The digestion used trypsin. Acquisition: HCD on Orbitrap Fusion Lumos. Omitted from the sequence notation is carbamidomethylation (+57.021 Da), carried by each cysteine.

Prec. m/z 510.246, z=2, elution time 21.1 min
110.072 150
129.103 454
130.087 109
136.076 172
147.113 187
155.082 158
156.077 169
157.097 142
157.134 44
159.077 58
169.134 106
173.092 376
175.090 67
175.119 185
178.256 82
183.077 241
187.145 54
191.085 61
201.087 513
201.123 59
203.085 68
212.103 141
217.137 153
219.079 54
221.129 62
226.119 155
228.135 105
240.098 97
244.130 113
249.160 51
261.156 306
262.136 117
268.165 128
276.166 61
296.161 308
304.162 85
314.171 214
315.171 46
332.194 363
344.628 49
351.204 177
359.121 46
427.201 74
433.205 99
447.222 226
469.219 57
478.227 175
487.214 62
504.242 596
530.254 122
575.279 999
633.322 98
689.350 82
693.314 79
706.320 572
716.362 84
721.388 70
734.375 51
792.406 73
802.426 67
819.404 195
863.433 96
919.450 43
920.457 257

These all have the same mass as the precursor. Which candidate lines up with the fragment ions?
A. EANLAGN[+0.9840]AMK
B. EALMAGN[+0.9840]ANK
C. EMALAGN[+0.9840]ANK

B.

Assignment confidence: very likely
Matched peaks: 129.103 is y1-18 | 130.087 is y1-17 | 147.113 is y1 | 173.092 is a2 | 175.090 is internal MA-28 | 183.077 is b2-18 | 201.087 is b2 | 203.085 is internal MA | 244.130 is y2-17 | 261.156 is y2 | 296.161 is b3-18 | 314.171 is b3 | 315.171 is y3-17 | 332.194 is y3 | 427.201 is b4-18 | 447.222 is y4 | 487.214 is y5-17 | 504.242 is y5 | 575.279 is y6 | 706.320 is y7 | 819.404 is y8